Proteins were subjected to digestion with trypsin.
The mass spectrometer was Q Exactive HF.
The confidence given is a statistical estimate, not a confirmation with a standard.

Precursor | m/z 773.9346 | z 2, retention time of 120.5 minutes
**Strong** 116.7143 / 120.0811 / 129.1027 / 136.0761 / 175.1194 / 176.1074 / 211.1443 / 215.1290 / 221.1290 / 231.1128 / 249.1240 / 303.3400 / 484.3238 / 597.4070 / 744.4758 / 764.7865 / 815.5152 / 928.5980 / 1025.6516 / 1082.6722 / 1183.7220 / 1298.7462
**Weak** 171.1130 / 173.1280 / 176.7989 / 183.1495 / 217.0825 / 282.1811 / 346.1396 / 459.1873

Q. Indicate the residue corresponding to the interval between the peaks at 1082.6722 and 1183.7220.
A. Gap: 101.0498 | Match: threonine (T) | Residue mass: 101.0477

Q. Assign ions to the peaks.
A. y_1 at 175.1194; y_4 at 484.3238; y_5 at 597.4070; y_6 at 744.4758; y_7 at 815.5152; y_8 at 928.5980; y_9 at 1025.6516; y_10 at 1082.6722; y_11 at 1183.7220; y_12 at 1298.7462; b_2 at 249.1240; b_2-H2O at 231.1128; b_3-H2O at 346.1396; a_2 at 221.1290; internal PL-CO at 183.1495; internal PL at 211.1443; internal TD at 217.0825; internal PLA at 282.1811; immonium F at 120.0811

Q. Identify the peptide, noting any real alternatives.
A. FTDTGPLAFLPLVR
How sure: 99%